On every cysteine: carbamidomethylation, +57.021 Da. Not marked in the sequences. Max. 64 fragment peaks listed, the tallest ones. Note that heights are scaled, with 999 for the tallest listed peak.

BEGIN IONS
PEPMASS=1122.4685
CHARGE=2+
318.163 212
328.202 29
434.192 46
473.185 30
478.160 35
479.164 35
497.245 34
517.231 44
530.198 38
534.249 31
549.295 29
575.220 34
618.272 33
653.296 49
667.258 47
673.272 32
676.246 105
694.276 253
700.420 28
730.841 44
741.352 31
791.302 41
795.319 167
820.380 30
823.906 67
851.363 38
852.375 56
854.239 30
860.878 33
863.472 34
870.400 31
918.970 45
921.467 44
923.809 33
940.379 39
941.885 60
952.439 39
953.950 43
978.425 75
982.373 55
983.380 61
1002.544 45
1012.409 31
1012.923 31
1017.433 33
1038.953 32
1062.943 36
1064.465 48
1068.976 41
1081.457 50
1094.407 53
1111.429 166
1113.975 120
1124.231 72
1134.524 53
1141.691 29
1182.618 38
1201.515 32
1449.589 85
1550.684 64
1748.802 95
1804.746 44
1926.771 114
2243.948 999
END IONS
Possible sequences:
1) CQPSGHWEEPQITCTDPTT, 99%
Modified residues: only the fixed ones
Mass error: -1.6 ppm
Backbone bonds with an ion: 12 of 18
Taxon: Homo sapiens
Measured neutral mass: 2242.922 Da
Specificity: one end was not made by the enzyme
What each peak is: y3 (318.163) | b4 (473.185) | internal TCTD (478.160) | b5 (530.198) | y5 (534.249) | b6 (667.258) | y6 (694.276) | y7 (795.319) | y17++ (978.425) | b8 (982.373) | b8 isotope (983.380) | b17++ (1012.409) | b18++ (1062.943) | b9-NH3 (1094.407) | b9 (1111.429) | precursor-NH3++ (1113.975) | b13 (1550.684) | b16 (1926.771)

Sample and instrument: Species of origin: Homo sapiens. Proteins were proteolysed with trypsin. Measurements were performed with timsTOF Pro as the instrument. These are deconvoluted peaks, so an ion of higher charge, the precursor included, can appear at its 1+ m/z.